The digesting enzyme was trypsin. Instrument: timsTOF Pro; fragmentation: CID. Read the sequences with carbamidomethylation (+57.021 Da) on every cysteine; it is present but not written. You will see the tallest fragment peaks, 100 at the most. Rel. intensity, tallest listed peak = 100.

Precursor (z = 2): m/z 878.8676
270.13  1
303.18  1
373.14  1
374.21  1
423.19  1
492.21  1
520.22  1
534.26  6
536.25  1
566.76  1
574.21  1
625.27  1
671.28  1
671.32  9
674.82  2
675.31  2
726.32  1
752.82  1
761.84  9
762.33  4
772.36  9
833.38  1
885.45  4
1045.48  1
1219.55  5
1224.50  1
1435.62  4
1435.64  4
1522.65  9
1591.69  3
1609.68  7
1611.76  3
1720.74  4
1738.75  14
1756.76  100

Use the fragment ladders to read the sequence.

The 2+ precursor ion, m/z 878.8676, has neutral mass 1755.721 Da.

y-ion ladder, read starting at the C-terminus, from H2O plus a proton (19.018):
y2 303.18: +284.16 = possibly Q + R (order not shown)
y3 374.21: +71.03 = A
y4 534.26: +160.05 = C(+57.02)
y5 671.32: +137.06 = H
y6 772.36: +101.04 = T
y7 885.45: +113.09 = L/I
y8 1045.48: +160.03 = C(+57.02)
y10 1219.55: +174.07 = tentatively S + S
y12 1435.62: +216.07 = possibly D + T, or E + S (order not shown)
y13 1522.65: +87.03 = S
y14 1609.68: +87.03 = S
The whole peptide (MH+) lies 147.05 above the last y ion, matching F

Putting the steps together: FSS[216.07][174.07]CLTHCA[284.16]. This is not a full sequence. Leu and Ile weigh the same, so both are written L.

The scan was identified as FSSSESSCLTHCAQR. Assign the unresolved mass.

SE accounts for the 216.07 gap (calc. 216.075).
SS accounts for the 174.07 gap (calc. 174.064).
QR accounts for the 284.16 gap (calc. 284.160).
Whole peptide: calculated 1755.730 Da, measured 1755.721.

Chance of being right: 99%
Annotated peaks: 303.18 -> y2+; 374.21 -> y3+; 534.26 -> y4+; 566.76 -> y9++; 671.32 -> y5+; 752.82 -> y13-H2O++; 761.84 -> y13++; 772.36 -> y6+; 885.45 -> y7+; 1045.48 -> y8+; 1219.55 -> y10+; 1435.62 -> y12+; 1522.65 -> y13+; 1591.69 -> y14-H2O+; 1609.68 -> y14+; 1756.76 -> prec+